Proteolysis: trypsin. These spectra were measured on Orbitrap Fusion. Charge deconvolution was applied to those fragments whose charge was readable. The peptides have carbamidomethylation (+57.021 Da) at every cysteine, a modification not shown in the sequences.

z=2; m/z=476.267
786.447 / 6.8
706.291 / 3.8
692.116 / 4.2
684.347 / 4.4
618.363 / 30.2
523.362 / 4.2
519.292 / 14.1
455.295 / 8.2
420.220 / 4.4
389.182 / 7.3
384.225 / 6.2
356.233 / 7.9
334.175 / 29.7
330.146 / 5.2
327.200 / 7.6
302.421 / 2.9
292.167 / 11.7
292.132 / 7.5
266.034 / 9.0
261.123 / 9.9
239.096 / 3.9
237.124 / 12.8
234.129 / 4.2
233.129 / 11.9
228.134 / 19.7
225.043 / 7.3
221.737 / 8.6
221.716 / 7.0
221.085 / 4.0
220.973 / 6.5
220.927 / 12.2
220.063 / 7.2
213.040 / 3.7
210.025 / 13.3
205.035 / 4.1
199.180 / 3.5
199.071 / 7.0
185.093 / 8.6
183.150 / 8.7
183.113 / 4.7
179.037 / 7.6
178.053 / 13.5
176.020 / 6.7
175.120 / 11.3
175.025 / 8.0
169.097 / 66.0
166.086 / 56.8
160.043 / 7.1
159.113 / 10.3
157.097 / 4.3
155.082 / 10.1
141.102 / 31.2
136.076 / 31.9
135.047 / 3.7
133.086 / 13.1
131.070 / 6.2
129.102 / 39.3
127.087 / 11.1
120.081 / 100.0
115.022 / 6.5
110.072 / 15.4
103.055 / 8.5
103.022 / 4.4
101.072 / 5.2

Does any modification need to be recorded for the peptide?
Modifications to report: none.

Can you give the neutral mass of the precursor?
The calculation (m/z − 1.00728) × 2 returns 950.519 Da.

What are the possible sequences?
- YKGAVVPAF: confident

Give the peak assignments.
imm. F = 120.081, y1 = 166.086, imm. Y = 136.076, b6 = 618.363, y3 = 334.175, internal GAV = 228.134, b5 = 519.292, y2 = 237.124, b2 = 292.167, internal GAVV = 327.200, b8 = 786.447, b4 = 420.220

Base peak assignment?
That peak, m/z 120.081, is imm. F: the immonium ion of phenylalanine.

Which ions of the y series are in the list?
y1, y2 and y3.

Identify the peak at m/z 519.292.
Ion: b5. m/z: 519.292. Corresponds to the first 5 residues (YKGAV), charge 1+.